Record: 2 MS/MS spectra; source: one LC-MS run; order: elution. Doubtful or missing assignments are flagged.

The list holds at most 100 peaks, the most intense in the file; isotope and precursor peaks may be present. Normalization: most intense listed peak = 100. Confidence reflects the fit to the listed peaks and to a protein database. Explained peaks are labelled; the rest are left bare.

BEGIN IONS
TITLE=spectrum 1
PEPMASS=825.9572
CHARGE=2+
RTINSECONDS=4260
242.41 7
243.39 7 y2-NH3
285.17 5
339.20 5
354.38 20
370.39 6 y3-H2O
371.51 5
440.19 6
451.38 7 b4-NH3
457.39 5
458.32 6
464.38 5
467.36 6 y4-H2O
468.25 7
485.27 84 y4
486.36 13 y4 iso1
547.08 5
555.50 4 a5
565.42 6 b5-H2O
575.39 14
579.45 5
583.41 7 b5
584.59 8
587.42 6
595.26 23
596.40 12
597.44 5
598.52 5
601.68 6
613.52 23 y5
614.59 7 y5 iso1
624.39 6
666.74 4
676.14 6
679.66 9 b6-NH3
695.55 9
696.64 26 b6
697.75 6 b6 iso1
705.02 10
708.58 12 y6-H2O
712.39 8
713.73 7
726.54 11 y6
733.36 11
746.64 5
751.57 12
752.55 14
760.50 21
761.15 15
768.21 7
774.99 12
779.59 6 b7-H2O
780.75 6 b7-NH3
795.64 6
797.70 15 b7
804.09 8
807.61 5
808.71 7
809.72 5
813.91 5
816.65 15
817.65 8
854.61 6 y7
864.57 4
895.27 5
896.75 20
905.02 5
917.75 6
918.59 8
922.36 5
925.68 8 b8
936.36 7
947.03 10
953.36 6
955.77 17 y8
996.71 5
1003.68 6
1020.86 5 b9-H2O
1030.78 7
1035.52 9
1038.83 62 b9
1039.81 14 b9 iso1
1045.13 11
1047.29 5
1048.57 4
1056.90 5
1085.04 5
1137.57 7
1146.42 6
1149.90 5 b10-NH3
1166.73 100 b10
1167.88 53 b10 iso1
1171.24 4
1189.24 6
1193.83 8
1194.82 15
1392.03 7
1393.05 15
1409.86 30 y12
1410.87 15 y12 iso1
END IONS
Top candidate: LKPEDITQIQPQQL
Certainty: 0.99
Competing matches: none found
Formula: C73H123N19O24

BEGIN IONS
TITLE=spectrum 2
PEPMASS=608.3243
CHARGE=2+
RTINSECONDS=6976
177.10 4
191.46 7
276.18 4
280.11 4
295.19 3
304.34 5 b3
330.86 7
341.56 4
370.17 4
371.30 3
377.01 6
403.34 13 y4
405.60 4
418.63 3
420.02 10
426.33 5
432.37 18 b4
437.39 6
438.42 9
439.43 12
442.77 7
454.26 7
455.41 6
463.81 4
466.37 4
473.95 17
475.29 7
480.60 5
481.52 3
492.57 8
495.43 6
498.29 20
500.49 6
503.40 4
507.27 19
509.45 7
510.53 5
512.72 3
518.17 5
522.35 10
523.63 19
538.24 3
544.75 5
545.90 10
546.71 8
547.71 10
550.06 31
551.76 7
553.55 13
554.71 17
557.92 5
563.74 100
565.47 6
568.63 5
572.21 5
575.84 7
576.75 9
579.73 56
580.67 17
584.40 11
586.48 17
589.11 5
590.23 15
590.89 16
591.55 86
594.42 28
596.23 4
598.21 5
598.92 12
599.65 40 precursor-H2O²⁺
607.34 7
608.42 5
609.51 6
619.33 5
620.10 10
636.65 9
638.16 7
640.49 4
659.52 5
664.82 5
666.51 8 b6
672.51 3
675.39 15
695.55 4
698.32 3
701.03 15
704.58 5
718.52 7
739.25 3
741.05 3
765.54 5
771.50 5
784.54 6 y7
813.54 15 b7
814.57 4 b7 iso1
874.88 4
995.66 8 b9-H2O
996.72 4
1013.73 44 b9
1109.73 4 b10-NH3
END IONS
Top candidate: VGFQSFFSLIA
Certainty: 0.45
Competing matches: none found

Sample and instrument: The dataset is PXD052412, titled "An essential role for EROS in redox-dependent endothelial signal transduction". The analysed material came from Homo sapiens. Sample details: strain: HUVEC; material: cells. The protein sample was treated with trypsin for digestion. Fragment spectra were generated by CID and measured on LTQ Orbitrap Elite. The fragment scans are low resolution (about ±0.5 m/z).